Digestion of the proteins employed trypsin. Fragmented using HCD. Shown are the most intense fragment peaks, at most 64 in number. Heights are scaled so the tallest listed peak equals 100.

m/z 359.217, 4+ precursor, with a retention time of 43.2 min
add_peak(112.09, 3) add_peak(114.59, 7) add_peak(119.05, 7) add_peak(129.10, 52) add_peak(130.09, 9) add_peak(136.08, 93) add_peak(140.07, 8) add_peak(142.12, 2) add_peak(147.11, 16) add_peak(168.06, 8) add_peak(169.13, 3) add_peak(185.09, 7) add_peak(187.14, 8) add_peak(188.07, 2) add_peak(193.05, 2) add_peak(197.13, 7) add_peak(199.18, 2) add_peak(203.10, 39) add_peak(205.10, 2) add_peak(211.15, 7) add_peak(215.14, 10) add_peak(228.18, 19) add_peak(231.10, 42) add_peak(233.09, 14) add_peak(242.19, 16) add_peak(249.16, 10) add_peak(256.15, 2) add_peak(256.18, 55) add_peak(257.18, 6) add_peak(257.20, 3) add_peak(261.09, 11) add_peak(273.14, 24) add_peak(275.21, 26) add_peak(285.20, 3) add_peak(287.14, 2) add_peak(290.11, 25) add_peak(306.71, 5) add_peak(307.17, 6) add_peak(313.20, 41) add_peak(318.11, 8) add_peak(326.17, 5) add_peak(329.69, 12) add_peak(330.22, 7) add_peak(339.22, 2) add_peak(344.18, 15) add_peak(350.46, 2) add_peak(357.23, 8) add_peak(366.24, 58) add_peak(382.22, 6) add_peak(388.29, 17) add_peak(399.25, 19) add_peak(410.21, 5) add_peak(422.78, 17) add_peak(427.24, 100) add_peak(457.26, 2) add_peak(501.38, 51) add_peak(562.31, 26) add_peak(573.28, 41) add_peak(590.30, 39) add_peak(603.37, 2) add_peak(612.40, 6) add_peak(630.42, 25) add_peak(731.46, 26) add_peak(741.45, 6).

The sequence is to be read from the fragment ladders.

The neutral mass of the precursor (m/z 359.217, 4+) is 1432.839 Da.

y ions, from the C-terminus, starting at water plus a proton (19.018):
y1 147.11: +128.09 = K
y2 275.21: +128.10 = K
y3 388.29: +113.08 = L/I
y4 501.38: +113.09 = L/I
y5 630.42: +129.04 = E
y6 731.46: +101.04 = T
Mass difference, last y ion to MH+: 702.39 = residues not identified by this step

Series: b; read from: N-terminus; start: a proton (1.007):
b2 256.18: +255.17 = a gap, perhaps R + V
b3 313.20: +57.02 = G
b4 427.24: +114.04 = N
b5 590.30: +163.06 = Y

Between the cleavages of b 590.30 and y 731.46, by the precursor mass: 113.09 = L/I

Sequence with mass gaps: [255.17]GNYLTELLKK. Each L may be isoleucine.

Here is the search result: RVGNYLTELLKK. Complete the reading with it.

RV accounts for the 255.17 gap (calc. 255.170).
The whole peptide comes to 1432.840 Da, against 1432.839 measured.

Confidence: near certain, 99%
Annotation:
  427.24 b4
  136.08 imm Y
  366.24 y6++
  256.18 b2
  129.10 y1-H2O
  501.38 y4
  231.10 int TE
  573.28 b5-NH3
  313.20 b3
  590.30 b5
  203.10 int TE-CO
  731.46 y6
  562.31 a5
  275.21 y2
  630.42 y5
  399.25 a4
  228.18 a2
  388.29 y3
  422.78 y7++
  147.11 y1
  242.19 int LK
  344.18 int LTE
  215.14 int LT
  130.09 y1-NH3
  187.14 int LT-CO
  357.23 y6-H2O++
  197.13 int LT-H2O
  612.40 y5-H2O
  306.71 y5-H2O++
  326.17 int LTE-H2O
  410.21 b4-NH3
  112.09 imm R-NH3
  285.20 a3
  287.14 b5-NH3++
  457.26 int LTEL